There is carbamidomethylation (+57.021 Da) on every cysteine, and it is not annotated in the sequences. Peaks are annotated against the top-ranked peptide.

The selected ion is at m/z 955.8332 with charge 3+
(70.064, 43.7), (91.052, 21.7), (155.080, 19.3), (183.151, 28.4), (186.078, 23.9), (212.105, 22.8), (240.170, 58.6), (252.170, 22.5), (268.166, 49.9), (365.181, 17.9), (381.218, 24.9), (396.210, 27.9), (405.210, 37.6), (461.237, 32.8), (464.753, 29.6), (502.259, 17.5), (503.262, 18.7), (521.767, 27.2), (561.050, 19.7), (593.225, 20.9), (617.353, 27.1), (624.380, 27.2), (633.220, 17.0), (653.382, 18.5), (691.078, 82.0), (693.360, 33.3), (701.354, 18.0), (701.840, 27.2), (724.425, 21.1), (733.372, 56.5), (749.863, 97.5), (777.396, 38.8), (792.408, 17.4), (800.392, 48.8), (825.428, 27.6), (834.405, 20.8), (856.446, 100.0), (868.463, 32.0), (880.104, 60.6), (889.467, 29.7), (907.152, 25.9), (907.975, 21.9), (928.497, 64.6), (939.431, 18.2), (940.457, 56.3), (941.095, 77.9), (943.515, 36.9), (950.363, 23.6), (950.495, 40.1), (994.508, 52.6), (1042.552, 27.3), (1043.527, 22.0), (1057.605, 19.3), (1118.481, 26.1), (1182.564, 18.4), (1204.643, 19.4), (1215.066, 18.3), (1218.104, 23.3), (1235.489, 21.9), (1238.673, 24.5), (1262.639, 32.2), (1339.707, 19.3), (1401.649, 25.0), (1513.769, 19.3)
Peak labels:
70.064 → P immonium
464.753 → y7++
521.767 → y8++
777.396 → b6
928.497 → y7
940.457 → b7
1042.552 → y8
1238.673 → y20-NH3++
What it could be:
1. FPQYLQYLYQGPIVLNPWDQVKR [0.60]
2. something else [0.40]

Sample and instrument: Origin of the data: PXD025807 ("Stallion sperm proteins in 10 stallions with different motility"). The sample was sourced from Equus caballus. Sample conditions: material: spermatozoa; method: reversed-phase UHPLC, positive ESI, Q-TOF, auto MS/MS, label-free. The enzyme used for digestion was trypsin. Fragmentation: CID.